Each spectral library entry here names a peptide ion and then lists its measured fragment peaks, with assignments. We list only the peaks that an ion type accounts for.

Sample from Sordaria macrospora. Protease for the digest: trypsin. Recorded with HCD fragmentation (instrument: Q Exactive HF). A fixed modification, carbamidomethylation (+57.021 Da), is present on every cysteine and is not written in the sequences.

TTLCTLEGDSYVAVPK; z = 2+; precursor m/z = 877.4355
129.103 22 y1-H2O
130.087 14 y1-NH3
133.043 6 immonium C(cam)
136.075 4 immonium Y
147.113 14 y1
175.106 5 a2
185.092 26 b2-H2O
203.103 20 b2
215.138 6 TL internal
226.155 7 y2-H2O
244.165 100 y2
262.086 13 CT internal
298.177 38 b3-H2O
343.237 13 y3
357.159 7 TLC-H2O internal
375.169 8 TLC internal
414.273 13 y4
421.208 4 SYVA internal
458.204 6 b4-H2O
504.213 4 CTLE internal
589.309 6 y11(2+)
672.327 4 b6-H2O
935.479 26 y9
1064.518 19 y10
1177.599 16 y11
1438.675 6 y13
P(correct): 99%

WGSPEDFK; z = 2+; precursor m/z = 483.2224
70.066 21 immonium P
84.045 3 immonium E-H2O
84.082 26 immonium K-NH3
102.055 5 immonium E
120.081 29 immonium F
129.103 30 y1-H2O
130.087 17 y1-NH3
147.113 40 y1
159.092 100 immonium W
244.108 6 b2
276.170 3 y2-H2O
294.181 61 y2
331.141 5 b3
342.131 45 PED internal
409.208 14 y3
429.164 4 SPED internal
538.258 3 y4
635.302 23 y5
722.330 4 y6
779.358 26 y7
P(correct): 99%

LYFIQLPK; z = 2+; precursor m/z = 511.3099
84.045 3 immonium Q-NH3
84.081 6 immonium K-NH3
86.097 84 immonium L/I
101.071 9 immonium Q
120.081 17 immonium F
129.102 5 y1-H2O
130.086 2 y1-NH3
136.076 100 immonium Y
147.113 8 y1
211.143 2 LP internal
214.154 2 IQ-CO internal
226.155 8 y2-H2O
233.166 14 FI-CO internal
242.150 15 IQ internal
244.166 48 y2
249.160 75 a2
261.160 12 FI internal
277.155 19 b2
283.144 7 YF-CO internal
311.140 2 YF internal
355.233 3 IQL internal
357.250 19 y3
389.219 46 FIQ internal
424.224 3 b3
467.295 2 y4-H2O
468.280 4 y4-NH3
485.306 11 y4
502.301 6 precursor-H2O(2+)
598.396 10 y5
745.462 24 y6
908.518 6 y7
P(correct): 99%

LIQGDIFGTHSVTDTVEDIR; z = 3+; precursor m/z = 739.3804
175.119 17 y1
199.181 84 a2
201.124 2 VT internal
225.099 3 HS internal
227.175 20 b2
242.150 5 IQ internal
286.139 3 GDI internal
288.204 100 y2
301.115 10 QGD internal
386.200 4 y3-NH3
403.230 3 y3
414.199 2 IQGD internal
532.273 9 y4
631.340 4 y5
732.392 18 y6
847.410 5 y7
948.465 27 y8
1047.530 18 y9
1134.562 31 y10
1271.621 18 y11
1429.683 15 y13
1576.742 4 y14
P(correct): 99%